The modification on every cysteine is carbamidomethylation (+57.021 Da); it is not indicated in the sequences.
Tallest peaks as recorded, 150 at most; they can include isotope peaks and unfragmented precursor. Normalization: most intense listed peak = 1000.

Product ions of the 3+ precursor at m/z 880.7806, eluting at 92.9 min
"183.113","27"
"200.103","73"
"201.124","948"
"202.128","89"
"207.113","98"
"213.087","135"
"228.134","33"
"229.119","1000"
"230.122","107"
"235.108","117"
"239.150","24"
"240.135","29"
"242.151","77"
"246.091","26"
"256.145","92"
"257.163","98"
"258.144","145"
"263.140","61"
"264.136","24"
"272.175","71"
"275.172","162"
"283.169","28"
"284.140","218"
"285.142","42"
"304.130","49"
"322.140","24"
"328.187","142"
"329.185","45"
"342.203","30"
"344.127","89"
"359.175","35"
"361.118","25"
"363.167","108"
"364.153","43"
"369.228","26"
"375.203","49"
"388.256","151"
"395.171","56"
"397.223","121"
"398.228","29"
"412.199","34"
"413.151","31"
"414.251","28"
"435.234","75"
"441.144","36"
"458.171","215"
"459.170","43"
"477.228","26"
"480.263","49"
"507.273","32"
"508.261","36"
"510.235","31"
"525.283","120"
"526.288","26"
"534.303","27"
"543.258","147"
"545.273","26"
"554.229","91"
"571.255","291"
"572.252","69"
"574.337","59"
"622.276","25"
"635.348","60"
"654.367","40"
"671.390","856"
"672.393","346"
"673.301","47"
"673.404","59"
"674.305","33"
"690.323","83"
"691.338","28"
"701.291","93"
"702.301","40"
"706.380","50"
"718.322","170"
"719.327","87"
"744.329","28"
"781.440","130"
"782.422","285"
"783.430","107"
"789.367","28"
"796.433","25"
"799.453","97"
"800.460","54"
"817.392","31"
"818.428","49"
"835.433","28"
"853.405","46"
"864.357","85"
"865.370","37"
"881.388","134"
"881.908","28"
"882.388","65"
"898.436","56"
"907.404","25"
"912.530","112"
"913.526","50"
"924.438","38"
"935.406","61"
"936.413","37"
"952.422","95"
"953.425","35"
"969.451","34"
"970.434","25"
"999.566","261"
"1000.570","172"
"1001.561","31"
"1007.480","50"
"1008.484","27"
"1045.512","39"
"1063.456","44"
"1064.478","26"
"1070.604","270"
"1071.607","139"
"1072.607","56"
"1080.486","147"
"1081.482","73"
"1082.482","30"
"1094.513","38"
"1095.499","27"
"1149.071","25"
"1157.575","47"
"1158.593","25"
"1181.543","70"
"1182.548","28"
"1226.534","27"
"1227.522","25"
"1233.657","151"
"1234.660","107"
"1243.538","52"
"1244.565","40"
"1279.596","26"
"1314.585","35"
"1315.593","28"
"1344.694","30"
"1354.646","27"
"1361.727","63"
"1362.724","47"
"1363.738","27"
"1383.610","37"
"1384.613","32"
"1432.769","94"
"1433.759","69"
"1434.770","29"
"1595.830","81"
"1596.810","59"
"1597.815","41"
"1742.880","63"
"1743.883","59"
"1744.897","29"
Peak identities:
m/z 275.172: y2
m/z 388.256: y3
m/z 574.337: y4
m/z 671.390: y5
m/z 799.453: y6
m/z 912.530: y7
m/z 999.566: y8
m/z 1070.604: y9
m/z 1233.657: y10
m/z 1361.727: y11
m/z 1432.769: y12
m/z 1595.830: y13
m/z 1742.880: y14
m/z 229.119: b2
m/z 328.187: b3
m/z 898.436: b8
m/z 1045.512: b9
m/z 1279.596: b11
m/z 257.163: y2-H2O
m/z 258.144: y2-NH3
m/z 654.367: y5-NH3
m/z 782.422: y6-NH3
m/z 1344.694: y11-NH3
m/z 201.124: a2
m/z 200.103: internal-AQ
m/z 207.113: internal-YA-CO
m/z 213.087: internal-PD
m/z 228.134: internal-NL
m/z 235.108: internal-YA
m/z 242.151: internal-IQ
m/z 246.091: internal-MN
m/z 256.145: internal-PW-CO
m/z 284.140: internal-PW
m/z 304.130: internal-YAS-H2O
m/z 322.140: internal-YAS
m/z 329.185: internal-SIQ
m/z 344.127: internal-PDM
m/z 359.175: internal-MNL
m/z 361.118: internal-DMN
m/z 363.167: internal-YAQ
m/z 375.203: internal-NLF
m/z 397.223: internal-PWI
m/z 412.199: internal-QPW
m/z 458.171: internal-PDMN
m/z 510.235: internal-FYAQ
m/z 525.283: internal-IQPW
m/z 571.255: internal-PDMNL
m/z 718.322: internal-PDMNLF
m/z 202.128: a2 isotope
m/z 230.122: b2 isotope
m/z 285.142: internal-PW isotope
m/z 398.228: internal-PWI isotope
m/z 526.288: internal-IQPW isotope
m/z 672.393: y5 isotope
m/z 719.327: internal-PDMNLF isotope
m/z 783.430: y6-NH3 isotope
m/z 800.460: y6 isotope
m/z 913.526: y7 isotope
m/z 1000.570: y8 isotope
m/z 1071.607: y9 isotope
m/z 1072.607: y9 2nd isotope
m/z 1234.660: y10 isotope
m/z 1362.724: y11 isotope
m/z 1363.738: y11 2nd isotope
m/z 1743.883: y14 isotope
m/z 1744.897: y14 2nd isotope
Suggested sequence: DLVPDMNLFYAQYASIQPWIQK, probability 99%
PTMs: none; Chemical formula: C124H182N28O34S; Explained intensity: 70%; Bond coverage: 15 of 21; Order not fixed by the main ion series: D1-L2, P4-L8, Q21-K22

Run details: Protease used: trypsin. Acquired with HCD fragmentation.